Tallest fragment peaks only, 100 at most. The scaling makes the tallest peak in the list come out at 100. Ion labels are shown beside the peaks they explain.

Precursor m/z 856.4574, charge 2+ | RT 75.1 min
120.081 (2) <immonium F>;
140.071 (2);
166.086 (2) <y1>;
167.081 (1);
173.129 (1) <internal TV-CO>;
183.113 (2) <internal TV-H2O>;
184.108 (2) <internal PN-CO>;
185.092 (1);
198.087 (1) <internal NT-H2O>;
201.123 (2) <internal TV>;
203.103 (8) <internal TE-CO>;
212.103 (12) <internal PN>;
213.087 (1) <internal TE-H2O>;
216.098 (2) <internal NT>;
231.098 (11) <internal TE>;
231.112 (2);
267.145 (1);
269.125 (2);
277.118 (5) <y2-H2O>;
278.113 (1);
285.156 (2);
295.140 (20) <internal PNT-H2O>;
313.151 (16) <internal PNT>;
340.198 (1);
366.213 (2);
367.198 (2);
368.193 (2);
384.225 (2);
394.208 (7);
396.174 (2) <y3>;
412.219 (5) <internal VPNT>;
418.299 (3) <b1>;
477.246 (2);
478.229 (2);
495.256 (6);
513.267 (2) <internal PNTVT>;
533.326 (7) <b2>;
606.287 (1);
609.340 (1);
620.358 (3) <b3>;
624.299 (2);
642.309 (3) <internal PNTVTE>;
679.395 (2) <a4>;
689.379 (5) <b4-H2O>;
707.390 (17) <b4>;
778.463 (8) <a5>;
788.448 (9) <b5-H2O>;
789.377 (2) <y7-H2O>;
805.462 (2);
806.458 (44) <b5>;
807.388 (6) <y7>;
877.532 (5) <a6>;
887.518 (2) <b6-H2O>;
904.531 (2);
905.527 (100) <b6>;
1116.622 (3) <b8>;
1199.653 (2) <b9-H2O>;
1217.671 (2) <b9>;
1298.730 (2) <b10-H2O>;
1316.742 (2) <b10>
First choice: [TMTpro]-LDSSVVPNTVTEF (99%)
Molecular formula: C70[13C]7H123N15[15N]2O26 | Calculated monoisotopic mass: 1710.9001 Da | Bond coverage: 10 of 12 | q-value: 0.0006 | Species: Mus musculus | Peptide ends: one end was not made by the enzyme

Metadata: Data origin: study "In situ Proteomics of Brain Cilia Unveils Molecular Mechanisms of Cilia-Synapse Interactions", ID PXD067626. Sample organism: Mus musculus. Recorded for this sample: extract: streptavidin-enriched biotinylated proteins; fraction: fraction 4. Protease for the digest: trypsin. Fragmentation technique: HCD.